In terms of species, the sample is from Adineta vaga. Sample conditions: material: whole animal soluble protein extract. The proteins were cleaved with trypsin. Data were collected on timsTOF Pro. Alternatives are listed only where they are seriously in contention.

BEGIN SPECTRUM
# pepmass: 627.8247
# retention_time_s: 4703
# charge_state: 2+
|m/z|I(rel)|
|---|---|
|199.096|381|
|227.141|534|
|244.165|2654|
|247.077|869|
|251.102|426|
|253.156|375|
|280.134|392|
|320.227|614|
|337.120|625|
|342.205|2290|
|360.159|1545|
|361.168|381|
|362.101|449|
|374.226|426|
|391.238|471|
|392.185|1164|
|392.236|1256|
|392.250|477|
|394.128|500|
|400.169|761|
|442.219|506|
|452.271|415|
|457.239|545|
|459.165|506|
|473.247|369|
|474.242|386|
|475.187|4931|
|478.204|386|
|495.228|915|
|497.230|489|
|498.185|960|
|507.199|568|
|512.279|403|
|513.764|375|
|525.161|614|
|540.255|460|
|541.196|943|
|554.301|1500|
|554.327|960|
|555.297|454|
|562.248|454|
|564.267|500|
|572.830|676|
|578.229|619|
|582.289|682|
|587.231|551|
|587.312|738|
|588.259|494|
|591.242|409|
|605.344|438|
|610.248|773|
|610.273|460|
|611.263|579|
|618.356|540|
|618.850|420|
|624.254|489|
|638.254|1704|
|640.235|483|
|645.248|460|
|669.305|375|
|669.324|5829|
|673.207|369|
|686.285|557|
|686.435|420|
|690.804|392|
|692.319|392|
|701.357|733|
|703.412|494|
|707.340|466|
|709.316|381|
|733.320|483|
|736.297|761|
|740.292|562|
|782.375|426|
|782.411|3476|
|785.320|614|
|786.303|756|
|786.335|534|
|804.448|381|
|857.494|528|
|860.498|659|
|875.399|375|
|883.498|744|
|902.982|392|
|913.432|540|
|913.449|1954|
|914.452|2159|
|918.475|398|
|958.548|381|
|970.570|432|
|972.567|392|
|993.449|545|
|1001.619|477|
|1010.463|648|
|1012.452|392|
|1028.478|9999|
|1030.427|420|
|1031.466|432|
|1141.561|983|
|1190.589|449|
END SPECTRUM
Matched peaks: y2 +PK = 244.165; y3 +F = 391.238; y4 +Y = 554.301; y5 +D = 669.324; y6 +I = 782.411; y7 +M = 913.449; y8 +D = 1028.478; y9 +I = 1141.561; b3 +LID = 342.205; b4 +M = 473.247; b6 +ID = 701.357; y2-NH3 = 227.141; y8-H2O = 1010.463; internal IDM = 360.159; internal IDY = 392.185; internal DMID = 475.187; y7+i = 914.452
Possible identities:
  LIDMIDYFPK - very high, 99%
Modifications: none | Formula: C60H91N11O16S | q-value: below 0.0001 | Order not fixed by the main ion series: P9-K10